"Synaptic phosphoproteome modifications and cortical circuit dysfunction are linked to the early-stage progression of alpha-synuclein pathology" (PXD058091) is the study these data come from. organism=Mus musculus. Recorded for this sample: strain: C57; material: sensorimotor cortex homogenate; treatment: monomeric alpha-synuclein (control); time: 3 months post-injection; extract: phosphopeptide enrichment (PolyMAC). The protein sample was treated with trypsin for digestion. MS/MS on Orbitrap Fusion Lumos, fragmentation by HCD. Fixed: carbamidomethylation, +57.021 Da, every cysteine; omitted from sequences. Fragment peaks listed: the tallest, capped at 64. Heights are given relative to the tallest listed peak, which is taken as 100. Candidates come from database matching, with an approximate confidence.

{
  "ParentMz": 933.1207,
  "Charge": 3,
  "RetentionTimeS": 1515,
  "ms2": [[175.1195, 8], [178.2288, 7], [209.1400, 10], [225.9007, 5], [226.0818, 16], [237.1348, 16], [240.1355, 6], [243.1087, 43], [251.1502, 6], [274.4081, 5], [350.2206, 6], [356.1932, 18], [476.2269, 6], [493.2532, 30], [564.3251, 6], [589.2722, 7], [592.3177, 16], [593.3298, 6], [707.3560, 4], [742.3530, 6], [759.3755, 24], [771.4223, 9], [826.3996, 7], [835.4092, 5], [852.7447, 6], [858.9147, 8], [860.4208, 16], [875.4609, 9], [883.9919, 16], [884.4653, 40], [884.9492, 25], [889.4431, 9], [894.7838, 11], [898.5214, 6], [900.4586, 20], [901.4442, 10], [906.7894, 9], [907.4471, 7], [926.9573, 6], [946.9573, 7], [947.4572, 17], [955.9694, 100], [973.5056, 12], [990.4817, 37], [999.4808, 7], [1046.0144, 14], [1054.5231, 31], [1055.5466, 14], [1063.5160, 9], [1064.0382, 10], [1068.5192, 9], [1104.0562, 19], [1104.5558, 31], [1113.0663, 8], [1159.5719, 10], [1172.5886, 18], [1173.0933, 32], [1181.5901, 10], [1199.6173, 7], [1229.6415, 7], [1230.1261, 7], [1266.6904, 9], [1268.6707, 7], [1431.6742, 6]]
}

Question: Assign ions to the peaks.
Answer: y(1)+ 175.1195, y(7)+ 759.3755, y(8)+ 860.4208, y(9)+ 973.5056, y(11)+ 1159.5719, y(14)+ 1431.6742, y(16)++ 858.9147, y(17)++ 907.4471, y(18)++ 955.9694, b(2)+ 243.1087, b(3)+ 356.1932, b(4)+ 493.2532, b(5)+ 592.3177, b(19)++ 1068.5192, y(7)-NH3+ 742.3530, y(18)-H2O++ 946.9573, y(18)-NH3++ 947.4572, y(19)-H3PO4++ 990.4817, y(20)-H3PO4++ 1054.5231, y(21)-H3PO4++ 1104.0562, y(22)-H3PO4++ 1172.5886, b(2)-NH3+ 226.0818, b(4)-NH3+ 476.2269, b(9)-H2O+ 1063.5160, b(11)-H3PO4+ 1268.6707, a(5)+ 564.3251, precursor-H3PO4+++ 900.4586, int. HV-CO 209.1400, int. HV 237.1348, int. IH 251.1502, int. IHV 350.2206, y(21)-H3PO4++ isotope 1104.5558, y(22)-H3PO4++ isotope 1173.0933

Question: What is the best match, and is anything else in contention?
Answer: NQIHVKS[+79.9663]PPREGSQGELTPANSQSR
Estimated probability: 99%

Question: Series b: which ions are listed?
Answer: b2, b3, b4, b5 and b19.